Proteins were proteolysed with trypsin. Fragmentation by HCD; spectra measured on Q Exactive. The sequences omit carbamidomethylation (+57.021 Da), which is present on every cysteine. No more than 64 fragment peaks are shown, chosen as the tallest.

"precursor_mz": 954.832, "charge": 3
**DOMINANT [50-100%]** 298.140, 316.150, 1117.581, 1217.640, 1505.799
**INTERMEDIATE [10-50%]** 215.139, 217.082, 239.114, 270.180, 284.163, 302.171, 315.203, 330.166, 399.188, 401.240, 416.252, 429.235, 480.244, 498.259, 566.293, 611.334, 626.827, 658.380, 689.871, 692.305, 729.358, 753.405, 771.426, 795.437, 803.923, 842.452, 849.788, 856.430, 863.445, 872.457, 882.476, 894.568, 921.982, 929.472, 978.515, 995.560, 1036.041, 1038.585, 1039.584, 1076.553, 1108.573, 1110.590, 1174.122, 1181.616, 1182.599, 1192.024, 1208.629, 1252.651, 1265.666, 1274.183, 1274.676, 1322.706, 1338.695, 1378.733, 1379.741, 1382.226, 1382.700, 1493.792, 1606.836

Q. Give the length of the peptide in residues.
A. Length: 27 residues.

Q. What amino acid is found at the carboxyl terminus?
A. K (lysine).

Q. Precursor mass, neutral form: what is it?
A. Applying (m/z − 1.00728) × 3 yields 2861.474 Da.

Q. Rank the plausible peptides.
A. VSELSLYDLVHTPGVAADLSHIETPAK, confident

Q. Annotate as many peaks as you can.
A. y23²⁺ at 1217.640 | b3-H2O at 298.140 | y15 at 1505.799 | y21²⁺ at 1117.581 | b3 at 316.150 | y17²⁺ at 872.457 | y24²⁺+i at 1274.676 | y20²⁺ at 1036.041 | y15²⁺ at 753.405 | y22²⁺ at 1174.122 | y3 at 315.203 | y12 at 1252.651 | y4 at 416.252 | y17-H2O²⁺ at 863.445 | y11 at 1181.616 | b5-H2O at 498.259 | b4 at 429.235 | int(SEL) at 330.166 | y21-H2O²⁺ at 1108.573 | y16²⁺ at 803.923 | y24²⁺ at 1274.183 | b14-H2O at 1493.792 | y8 at 882.476 | y23-H2O²⁺ at 1208.629 | y26²⁺ at 1382.226 | int(ETPA) at 399.188 | y16 at 1606.836 | y6 at 658.380 | int(HT) at 239.114 | y7 at 795.437 | y9 at 995.560 | y10 at 1110.590 | b24-H2O²⁺ at 1265.666 | a4 at 401.240 | y25²⁺ at 1338.695 | y19²⁺ at 978.515 | y18²⁺ at 921.982 | b6-H2O at 611.334 | int(SE) at 217.082 | y24³⁺ at 849.788 | y12²⁺ at 626.827